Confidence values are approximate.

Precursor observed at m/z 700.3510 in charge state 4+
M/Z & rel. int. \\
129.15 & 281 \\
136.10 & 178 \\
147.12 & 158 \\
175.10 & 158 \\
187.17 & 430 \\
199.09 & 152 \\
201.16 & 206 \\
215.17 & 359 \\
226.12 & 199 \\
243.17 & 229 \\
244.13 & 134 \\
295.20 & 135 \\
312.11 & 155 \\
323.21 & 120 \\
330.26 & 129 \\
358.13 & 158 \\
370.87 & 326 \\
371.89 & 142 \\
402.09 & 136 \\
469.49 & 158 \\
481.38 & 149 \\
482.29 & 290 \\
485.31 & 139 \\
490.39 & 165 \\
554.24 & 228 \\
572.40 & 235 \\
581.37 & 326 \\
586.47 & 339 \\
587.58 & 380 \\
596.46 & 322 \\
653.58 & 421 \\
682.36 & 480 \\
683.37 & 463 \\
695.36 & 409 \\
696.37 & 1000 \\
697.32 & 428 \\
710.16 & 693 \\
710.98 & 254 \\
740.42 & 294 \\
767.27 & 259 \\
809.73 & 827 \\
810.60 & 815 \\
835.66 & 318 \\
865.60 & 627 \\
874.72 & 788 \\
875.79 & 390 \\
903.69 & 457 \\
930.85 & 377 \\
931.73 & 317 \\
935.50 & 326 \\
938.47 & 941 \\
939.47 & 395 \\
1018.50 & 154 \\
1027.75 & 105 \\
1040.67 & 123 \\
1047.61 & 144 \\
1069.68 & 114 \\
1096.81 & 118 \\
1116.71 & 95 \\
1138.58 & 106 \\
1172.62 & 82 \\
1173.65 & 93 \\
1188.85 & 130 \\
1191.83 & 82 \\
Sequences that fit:
1. HAASDVDLEIESLLNQQSTKEQQSK (0.99)
Elemental formula: C116H192N34O46 | Precursor error: +0.7 ppm | Matched intensity: 38% | Bond coverage: 11 of 24 | Protein: N(6)-adenosine-methyltransferase catalytic subunit METTL3 (METTL3, Q86U44) | Location: 216-240 | Protein's organism: Homo sapiens | Stretches of unproven order: H1-D5, L8-E9, E11-L13, S18-E21, Q22-S24
Fragment matches:
  696.37 b7+
  938.47 b9+
  874.72 y15++
  710.16 y12++
  697.32 b7+ isotope
  653.58 y11++
  939.47 b9+ isotope
  930.85 y16++
  935.50 y8+
  581.37 b6+
  596.46 y10++
  740.42 y19+++
  482.29 b5+
  129.15 y1-H2O+
  490.39 y4+
  147.12 y1+
  1173.65 y10-H2O+

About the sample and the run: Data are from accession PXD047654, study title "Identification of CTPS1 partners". This sample is of Homo sapiens origin. The peptides result from digestion with trypsin. MS2 spectra: HCD, acquired on Orbitrap Fusion. Expect fragment mass errors of up to 0.5 m/z.